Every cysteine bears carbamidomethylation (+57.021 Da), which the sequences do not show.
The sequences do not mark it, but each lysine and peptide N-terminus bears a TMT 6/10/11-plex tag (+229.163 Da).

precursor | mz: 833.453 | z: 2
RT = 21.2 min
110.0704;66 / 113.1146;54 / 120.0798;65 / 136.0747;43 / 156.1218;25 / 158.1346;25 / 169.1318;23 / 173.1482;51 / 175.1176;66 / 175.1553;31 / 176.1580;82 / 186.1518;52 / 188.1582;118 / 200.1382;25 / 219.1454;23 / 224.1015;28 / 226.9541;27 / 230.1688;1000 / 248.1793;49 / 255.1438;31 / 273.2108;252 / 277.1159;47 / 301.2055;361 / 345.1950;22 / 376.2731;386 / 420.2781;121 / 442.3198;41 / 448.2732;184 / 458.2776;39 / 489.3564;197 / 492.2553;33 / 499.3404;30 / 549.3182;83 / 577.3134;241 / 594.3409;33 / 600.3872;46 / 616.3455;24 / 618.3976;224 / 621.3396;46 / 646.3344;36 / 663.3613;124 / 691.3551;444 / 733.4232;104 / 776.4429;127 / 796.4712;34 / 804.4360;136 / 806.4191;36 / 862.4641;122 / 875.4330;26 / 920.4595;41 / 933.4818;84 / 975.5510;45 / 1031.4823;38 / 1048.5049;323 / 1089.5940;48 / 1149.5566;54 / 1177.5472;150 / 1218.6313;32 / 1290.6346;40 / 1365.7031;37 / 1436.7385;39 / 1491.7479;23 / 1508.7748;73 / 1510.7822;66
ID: AFENIEDEIK, probability 99%
Mods: only the fixed ones
Formula: C69[13C]8H122N14[15N]2O24
Bonds covered: 9 of 9
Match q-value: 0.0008
Explained peaks: whole tag (230.17) | b4 (691.36) | y1 (376.27) | b1 (301.21) | b7 (1048.50) | a1 (273.21) | b3 (577.31) | y3 (618.40) | y2 (489.36) | b2 (448.27) | b8 (1177.55) | b5 (804.44) | a5 (776.44) | a4 (663.36) | y5 (862.46) | a2 (420.28) | y4 (733.42) | b6 (933.48) | a3 (549.32) | F immonium (120.08) | a8 (1149.56) | y7 (1089.59) | internal-FE (277.12) | y3-H2O (600.39) | y6 (975.55) | b9 (1290.63) | b7-NH3 (1031.48) | y9 (1365.70) | y8 (1218.63)

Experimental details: They suggest casein labelled with tandem mass tags (TMT) and measured in four runs, possibly as a method or standard test. The peptides come from proteins digested with trypsin. Peptides were fragmented with HCD.